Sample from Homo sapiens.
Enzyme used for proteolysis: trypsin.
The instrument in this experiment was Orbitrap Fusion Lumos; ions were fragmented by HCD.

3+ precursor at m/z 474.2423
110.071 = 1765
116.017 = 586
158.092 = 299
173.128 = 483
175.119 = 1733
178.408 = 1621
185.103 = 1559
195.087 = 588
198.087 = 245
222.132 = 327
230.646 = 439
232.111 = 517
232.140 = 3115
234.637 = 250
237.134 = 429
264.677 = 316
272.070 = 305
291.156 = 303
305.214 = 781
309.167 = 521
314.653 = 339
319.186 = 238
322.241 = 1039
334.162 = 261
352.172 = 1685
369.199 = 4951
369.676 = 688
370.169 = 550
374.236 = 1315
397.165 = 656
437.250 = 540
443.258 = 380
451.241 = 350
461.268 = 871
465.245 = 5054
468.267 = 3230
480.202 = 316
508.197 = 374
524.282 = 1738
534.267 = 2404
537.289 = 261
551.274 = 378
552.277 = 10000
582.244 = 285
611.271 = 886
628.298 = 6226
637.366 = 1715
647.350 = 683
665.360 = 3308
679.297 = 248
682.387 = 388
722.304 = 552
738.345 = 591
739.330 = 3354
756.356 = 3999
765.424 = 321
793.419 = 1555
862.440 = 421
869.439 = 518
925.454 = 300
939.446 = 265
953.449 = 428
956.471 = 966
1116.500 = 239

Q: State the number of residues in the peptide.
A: 9 residues.

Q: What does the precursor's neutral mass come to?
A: Applying (m/z − 1.00728) × 3 yields 1419.705 Da.

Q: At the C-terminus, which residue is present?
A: Arginine, symbol R.

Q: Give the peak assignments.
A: 110.071 H immonium | 158.092 y1-NH3+ | 175.119 y1+ | 185.103 y3++ | 195.087 int HG | 232.140 y2+ | 234.637 y4++ | 237.134 int VH | 305.214 intact tag | 314.653 y5++ | 352.172 y3-NH3+ | 369.199 y3+ | 370.169 y6-NH3++ | 397.165 int C(cam)VH | 437.250 a1+ | 451.241 y4-NH3+ | 465.245 b1+ | 468.267 y4+ | 524.282 a2+ | 534.267 b2-H2O+ | 552.277 b2+ | 611.271 y5-NH3+ | 628.298 y5+ | 637.366 a3+ | 647.350 b3-H2O+ | 665.360 b3+ | 739.330 y6-NH3+ | 756.356 y6+ | 765.424 a4+ | 793.419 b4+ | 869.439 y7+ | 925.454 a5+ | 939.446 y8-NH3+ | 953.449 b5+ | 956.471 y8+

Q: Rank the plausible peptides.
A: (tmtpro)-C(cam)SLQC(cam)VHGR, probability 99%